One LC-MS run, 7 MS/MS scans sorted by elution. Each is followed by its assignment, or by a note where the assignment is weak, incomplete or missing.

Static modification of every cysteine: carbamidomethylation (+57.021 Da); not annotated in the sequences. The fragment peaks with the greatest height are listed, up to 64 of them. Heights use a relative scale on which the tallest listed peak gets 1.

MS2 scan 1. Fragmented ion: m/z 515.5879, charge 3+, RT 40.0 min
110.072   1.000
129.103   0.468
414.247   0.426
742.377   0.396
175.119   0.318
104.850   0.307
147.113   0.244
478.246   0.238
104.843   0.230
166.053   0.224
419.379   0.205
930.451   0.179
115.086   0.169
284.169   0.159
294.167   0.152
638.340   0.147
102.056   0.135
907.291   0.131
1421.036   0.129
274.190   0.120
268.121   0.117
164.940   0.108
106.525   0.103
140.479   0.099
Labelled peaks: 102.06 imm(E) | 110.07 imm(H) | 175.12 y1 | 274.19 y2 | 414.25 y4-64 | 478.25 y4 | 638.34 y6-64 | 742.38 b6 | 930.45 b8
Sequence: VREELDTSHGM(ox)VR
Match probability: 0.90
Modifications: oxidation on M11
Stretches of unproven order: V1-D6, T7-S8, G10-M11

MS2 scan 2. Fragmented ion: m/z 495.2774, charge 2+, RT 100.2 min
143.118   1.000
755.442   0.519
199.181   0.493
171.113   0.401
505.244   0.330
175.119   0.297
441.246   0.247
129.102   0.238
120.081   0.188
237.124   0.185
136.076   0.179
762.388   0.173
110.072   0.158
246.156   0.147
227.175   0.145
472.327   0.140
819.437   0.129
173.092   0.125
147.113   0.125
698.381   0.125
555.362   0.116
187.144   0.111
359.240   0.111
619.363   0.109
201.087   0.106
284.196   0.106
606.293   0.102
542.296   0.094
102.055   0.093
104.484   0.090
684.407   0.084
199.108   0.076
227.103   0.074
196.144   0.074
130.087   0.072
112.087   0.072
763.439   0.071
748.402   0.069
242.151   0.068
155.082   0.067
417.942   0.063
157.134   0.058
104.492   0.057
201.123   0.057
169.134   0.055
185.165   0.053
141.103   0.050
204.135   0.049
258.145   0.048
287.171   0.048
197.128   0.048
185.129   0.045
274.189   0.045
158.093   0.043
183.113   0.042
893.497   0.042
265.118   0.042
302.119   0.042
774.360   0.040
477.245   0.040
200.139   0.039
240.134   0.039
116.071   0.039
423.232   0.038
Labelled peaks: 102.06 imm(E) | 112.09 imm(R-17) | 143.12 a2 | 158.09 y1-17 | 171.11 b2 | 175.12 y1 | 242.15 b3 | 246.16 y2 | 359.24 y3 | 472.33 y4 | 555.36 y5-64 | 619.36 y5 | 684.41 y6-64 | 748.40 y6 | 755.44 y7-64 | 819.44 y7
Sequence: AVAEM(ox)LLAR
Match probability: 0.99
Modifications: oxidation on M5
Stretches of unproven order: A1-V2

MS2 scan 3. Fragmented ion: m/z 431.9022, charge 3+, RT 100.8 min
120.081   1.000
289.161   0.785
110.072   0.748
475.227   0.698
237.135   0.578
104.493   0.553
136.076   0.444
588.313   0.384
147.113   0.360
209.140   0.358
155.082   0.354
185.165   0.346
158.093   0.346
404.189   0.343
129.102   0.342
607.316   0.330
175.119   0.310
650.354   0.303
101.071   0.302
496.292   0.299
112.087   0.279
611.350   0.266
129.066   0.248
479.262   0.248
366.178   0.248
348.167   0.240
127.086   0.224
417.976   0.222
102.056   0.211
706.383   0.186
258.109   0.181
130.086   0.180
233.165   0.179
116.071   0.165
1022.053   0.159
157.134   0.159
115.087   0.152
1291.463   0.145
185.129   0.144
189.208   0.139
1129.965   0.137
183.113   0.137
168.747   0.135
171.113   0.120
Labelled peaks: 101.07 imm(Q) | 102.06 imm(E) | 110.07 imm(H) | 112.09 imm(R-17) | 157.13 int. LA-28 | 158.09 y1-17 | 175.12 y1 | 185.13 int. LA | 209.14 a2 | 237.14 b2 | 289.16 y3 | 348.17 b3-18 | 366.18 b3 | 404.19 y4 | 475.23 y5 | 479.26 b4 | 588.31 y6 | 607.32 b5 | 706.38 b6
Sequence: HVEIQVLADGGR
Match probability: 0.99
Modifications: none
Stretches of unproven order: H1-V2

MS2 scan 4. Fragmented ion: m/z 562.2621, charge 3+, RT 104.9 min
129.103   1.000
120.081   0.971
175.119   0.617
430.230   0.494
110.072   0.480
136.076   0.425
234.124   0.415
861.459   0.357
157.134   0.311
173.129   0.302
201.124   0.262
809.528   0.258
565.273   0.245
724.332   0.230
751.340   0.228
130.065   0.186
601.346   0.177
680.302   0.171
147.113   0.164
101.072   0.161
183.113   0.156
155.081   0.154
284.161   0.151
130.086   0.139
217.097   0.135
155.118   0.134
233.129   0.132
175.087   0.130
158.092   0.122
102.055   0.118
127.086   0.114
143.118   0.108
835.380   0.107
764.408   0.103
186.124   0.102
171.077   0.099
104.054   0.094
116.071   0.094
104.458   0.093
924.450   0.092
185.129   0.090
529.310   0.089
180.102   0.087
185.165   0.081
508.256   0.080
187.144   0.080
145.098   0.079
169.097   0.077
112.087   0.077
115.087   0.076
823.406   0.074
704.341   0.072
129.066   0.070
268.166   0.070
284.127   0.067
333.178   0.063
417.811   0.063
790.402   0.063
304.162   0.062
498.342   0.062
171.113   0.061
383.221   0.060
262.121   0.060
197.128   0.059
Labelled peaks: 102.06 imm(E) | 104.05 imm(M) | 112.09 imm(R-17) | 120.08 imm(F) | 158.09 y1-17 | 175.12 y1 | 262.12 int. GGF | 304.16 y2 | 508.26 y4 | 565.27 y5 | 680.30 y6 | 704.34 b6 | 751.34 y7 | 835.38 b7
Sequence: LKDM(ox)EAMVADGGFER
Match probability: 0.75
Other candidates: LKDMEAM(ox)VADGGFER (prob. 0.20)
The doubt is over which residue is modified.
Looks chimeric with: LSTVYMPGEK/2 at m/z 562.79, with 147.11 y1 | 201.12 b2 | 333.18 y3 | 430.23 y4 | 724.33 y6 | 823.41 y7 | 924.45 y8

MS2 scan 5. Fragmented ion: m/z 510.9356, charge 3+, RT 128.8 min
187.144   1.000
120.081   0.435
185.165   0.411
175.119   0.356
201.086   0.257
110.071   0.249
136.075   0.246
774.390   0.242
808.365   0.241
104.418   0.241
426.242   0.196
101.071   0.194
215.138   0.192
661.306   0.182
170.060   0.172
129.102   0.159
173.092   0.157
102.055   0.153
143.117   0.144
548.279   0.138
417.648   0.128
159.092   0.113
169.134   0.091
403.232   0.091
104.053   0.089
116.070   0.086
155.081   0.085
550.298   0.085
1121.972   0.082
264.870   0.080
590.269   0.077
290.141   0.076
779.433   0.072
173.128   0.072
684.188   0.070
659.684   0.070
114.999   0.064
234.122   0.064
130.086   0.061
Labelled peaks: 102.06 imm(E) | 110.07 imm(H) | 136.08 imm(Y) | 175.12 y1 | 187.14 a2 | 215.14 b2 | 590.27 y4 | 661.31 y5 | 774.39 y6
Sequence: TLAEAGTILAYHDR
Match probability: 0.90
Modifications: none
Stretches of unproven order: T1-L2, A3-I8, Y11-D13

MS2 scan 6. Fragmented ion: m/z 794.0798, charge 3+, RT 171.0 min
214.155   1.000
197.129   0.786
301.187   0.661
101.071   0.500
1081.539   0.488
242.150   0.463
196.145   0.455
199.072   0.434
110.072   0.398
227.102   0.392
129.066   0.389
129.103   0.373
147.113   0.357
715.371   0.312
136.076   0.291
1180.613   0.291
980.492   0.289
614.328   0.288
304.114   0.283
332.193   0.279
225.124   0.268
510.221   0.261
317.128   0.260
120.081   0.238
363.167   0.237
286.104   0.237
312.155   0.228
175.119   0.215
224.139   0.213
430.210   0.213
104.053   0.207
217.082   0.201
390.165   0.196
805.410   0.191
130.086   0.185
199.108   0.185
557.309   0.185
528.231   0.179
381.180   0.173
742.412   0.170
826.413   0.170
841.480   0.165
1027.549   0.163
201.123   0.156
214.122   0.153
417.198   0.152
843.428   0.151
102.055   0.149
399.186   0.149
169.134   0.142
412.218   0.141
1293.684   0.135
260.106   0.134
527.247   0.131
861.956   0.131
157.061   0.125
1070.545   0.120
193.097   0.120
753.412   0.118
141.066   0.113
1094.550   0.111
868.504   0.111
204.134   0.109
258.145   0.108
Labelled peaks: 101.07 a1 | 102.06 imm(E) | 104.05 imm(M) | 110.07 imm(H) | 129.10 y1-18 | 130.09 y1-17 | 147.11 y1 | 199.07 int. SE-18 | 201.12 int. LS | 214.16 a2 | 217.08 int. SE | 224.14 b2-18 | 225.12 b2-17 | 242.15 b2 | 258.15 y2-17 | 260.11 int. MQ | 286.10 int. SSE-18 | 301.19 a3 | 304.11 int. SSE | 312.16 b3-17 | 317.13 int. GMQ | 332.19 y3 | 399.19 b4-17 | 417.20 int. LSSE | 430.21 int. LGMQ | 527.25 b5-18 | 528.23 b5-17 | 557.31 y5 | 614.33 y6 | 715.37 y7 | 753.41 b7-18 | 805.41 y15^2+ | 826.41 y8-17 | 843.43 y8 | 861.96 y16^2+ | 980.49 y9 | 1081.54 y10 | 1180.61 y11 | 1293.68 y12
Sequence: QLSSEILGMQLVTHQTGPQGQK
Match probability: 0.99
Modifications: none
Stretches of unproven order: Q1-L2, S3-I6, G8-Q10, P18-Q19, G20-Q21

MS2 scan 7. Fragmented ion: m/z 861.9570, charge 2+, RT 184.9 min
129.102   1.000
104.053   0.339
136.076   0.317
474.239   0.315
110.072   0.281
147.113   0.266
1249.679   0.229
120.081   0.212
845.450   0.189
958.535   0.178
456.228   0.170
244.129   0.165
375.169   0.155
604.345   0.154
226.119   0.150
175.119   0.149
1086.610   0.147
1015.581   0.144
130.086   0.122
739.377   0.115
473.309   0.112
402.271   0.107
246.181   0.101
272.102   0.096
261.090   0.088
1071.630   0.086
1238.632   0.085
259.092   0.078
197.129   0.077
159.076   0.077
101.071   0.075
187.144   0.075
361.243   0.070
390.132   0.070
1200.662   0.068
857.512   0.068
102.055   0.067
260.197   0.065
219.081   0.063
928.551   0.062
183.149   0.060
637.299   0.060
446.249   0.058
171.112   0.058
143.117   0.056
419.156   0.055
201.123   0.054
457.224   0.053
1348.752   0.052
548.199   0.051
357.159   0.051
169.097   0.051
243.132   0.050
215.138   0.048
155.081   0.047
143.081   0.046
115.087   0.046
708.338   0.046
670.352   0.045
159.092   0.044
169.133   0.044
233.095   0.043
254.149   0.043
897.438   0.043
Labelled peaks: 102.06 imm(E) | 104.05 imm(M) | 115.09 int. AA-28 | 129.10 y1-18 | 130.09 y1-17 | 136.08 imm(Y) | 143.08 int. AA | 147.11 y1 | 159.08 int. AS | 219.08 a2 | 244.13 int. DK | 246.18 y2 | 357.16 b3-18 | 375.17 b3 | 402.27 y4 | 456.23 b4-18 | 473.31 y5 | 474.24 b4 | 637.30 b5 | 708.34 b6 | 739.38 b15^2+ | 857.51 y9 | 928.55 y10 | 1015.58 y11 | 1086.61 y12 | 1249.68 y13 | 1348.75 y14
Sequence: MDKVYASAAEALAGVVK
Match probability: 0.99
Modifications: none
Stretches of unproven order: M1-K3, A9-L12, G14-V15

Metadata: Sample: Bordetella bronchiseptica. Conditions of this sample: material: cells; medium: Stainer-Scholte medium. Digestion: trypsin. The instrument was Q Exactive.